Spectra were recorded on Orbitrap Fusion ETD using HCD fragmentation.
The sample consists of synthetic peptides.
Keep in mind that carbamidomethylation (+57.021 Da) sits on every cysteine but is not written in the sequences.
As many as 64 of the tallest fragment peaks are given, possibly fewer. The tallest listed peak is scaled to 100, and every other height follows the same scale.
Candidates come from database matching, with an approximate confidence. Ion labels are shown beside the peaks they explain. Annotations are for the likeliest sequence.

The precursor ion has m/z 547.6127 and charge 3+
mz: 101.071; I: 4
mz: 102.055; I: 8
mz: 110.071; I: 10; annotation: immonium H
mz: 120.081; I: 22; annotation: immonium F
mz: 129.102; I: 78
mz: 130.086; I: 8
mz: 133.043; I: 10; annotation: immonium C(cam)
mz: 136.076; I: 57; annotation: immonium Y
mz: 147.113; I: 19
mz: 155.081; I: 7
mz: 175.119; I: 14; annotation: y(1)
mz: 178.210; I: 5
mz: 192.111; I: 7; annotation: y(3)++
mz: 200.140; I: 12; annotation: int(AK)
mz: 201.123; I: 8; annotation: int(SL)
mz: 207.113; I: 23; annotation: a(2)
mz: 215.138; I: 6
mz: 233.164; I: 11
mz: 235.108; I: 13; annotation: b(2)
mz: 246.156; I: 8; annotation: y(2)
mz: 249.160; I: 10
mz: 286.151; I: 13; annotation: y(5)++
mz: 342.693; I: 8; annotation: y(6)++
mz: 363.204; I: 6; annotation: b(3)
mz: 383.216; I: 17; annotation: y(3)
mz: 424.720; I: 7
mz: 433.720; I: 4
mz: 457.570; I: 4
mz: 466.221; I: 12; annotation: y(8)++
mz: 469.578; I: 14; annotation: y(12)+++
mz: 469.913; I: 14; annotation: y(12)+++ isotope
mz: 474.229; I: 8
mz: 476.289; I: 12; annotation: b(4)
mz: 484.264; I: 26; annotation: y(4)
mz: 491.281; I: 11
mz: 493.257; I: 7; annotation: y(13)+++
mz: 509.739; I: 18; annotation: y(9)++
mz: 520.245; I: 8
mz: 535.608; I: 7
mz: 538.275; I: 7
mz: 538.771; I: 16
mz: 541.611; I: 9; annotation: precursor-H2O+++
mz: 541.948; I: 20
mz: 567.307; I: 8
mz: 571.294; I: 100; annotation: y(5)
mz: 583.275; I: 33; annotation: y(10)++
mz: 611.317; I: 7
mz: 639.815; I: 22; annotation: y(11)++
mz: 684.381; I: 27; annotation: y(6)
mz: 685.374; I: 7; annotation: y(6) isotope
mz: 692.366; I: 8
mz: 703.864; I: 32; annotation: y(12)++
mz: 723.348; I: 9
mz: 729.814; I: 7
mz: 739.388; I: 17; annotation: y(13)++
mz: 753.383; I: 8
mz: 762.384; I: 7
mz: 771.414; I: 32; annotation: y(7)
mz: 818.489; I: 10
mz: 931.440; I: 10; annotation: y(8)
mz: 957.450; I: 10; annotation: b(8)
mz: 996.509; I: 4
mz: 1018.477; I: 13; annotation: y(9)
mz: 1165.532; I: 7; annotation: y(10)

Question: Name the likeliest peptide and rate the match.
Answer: YAKLFSCSLSTHAR
ID confidence: 99%
Runners-up: n/a